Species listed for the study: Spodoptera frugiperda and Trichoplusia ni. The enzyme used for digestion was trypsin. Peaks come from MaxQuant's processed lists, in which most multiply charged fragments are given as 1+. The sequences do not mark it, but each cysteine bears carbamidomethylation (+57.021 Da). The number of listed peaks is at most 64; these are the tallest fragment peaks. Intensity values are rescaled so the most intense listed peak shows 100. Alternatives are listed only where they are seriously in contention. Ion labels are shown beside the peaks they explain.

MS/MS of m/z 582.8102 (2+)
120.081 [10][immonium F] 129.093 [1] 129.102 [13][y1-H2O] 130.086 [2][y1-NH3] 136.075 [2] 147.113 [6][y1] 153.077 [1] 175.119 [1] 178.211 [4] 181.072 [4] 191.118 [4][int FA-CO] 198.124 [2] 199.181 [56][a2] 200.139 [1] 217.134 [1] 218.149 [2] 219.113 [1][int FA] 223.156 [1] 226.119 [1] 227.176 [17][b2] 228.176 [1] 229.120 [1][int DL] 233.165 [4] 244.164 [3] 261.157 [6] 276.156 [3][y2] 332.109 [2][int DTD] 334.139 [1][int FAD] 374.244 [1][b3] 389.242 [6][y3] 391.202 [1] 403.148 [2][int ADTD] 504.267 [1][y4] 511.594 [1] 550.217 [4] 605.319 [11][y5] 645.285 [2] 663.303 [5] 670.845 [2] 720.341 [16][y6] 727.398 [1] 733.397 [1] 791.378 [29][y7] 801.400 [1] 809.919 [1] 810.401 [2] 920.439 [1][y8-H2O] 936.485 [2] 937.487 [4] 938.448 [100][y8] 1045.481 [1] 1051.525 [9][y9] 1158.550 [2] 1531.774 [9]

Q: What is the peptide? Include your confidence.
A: IIFADTDLEK (secure)

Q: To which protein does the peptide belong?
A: aldehyde dehydrogenase (NAD(+)) (LOC113503573, A0A7E5WMP6, Trichoplusia ni), residues 285 to 294.

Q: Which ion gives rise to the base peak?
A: At m/z 938.448: y8, corresponding to the last 8 residues (FADTDLEK), charge 1+.